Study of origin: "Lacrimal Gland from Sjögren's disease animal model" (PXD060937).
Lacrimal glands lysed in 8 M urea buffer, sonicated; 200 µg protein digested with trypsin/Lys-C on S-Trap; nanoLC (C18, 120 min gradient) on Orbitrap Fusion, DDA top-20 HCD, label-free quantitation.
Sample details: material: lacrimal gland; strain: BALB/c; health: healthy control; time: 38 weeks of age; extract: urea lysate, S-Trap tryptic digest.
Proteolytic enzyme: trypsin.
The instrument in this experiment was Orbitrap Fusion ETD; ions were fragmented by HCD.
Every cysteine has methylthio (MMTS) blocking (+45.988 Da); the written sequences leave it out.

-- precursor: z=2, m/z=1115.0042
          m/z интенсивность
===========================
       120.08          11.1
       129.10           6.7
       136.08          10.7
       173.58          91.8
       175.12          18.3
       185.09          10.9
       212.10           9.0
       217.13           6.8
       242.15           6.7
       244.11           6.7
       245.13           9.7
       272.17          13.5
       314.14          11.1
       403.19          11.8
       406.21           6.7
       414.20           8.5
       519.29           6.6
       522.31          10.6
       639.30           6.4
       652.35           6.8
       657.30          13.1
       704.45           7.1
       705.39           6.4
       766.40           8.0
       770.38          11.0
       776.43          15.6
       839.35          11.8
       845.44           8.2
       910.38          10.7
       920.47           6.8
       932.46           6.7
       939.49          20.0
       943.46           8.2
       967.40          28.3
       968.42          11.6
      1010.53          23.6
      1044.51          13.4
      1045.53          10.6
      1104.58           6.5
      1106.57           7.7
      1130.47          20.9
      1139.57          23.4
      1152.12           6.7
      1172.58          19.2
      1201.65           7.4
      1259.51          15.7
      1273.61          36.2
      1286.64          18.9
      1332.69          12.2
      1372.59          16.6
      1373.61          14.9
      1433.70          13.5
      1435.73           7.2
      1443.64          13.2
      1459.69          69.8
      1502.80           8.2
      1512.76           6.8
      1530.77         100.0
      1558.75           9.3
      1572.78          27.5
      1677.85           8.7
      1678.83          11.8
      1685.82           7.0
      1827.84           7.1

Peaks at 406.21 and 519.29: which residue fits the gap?
With a residue mass of 113.08, leucine or isoleucine (L/I) matches the gap of 113.08.

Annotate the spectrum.
175.12: y1 +R
406.21: y4 +SGS
519.29: y5 +L
705.39: y7 +SV
776.43: y8 +A
939.49: y9 +Y
1010.53: y10 +A
1139.57: y11 +E
1286.64: y12 +F
1433.70: y13 +F
1530.77: y14 +P
1677.85: y15 +F
403.19: b4
245.13: y2-NH3
1512.76: y14-H2O
185.09: b2-H2O
314.14: b3-H2O
120.08: immonium F
136.08: immonium Y

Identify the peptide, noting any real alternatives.
  TTEACFPFFEAYASVLSGSR | 0.99

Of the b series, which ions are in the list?
b4.

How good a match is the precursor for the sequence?
Using the theoretical m/z of 1115.0032, one obtains an error of +0.9 ppm.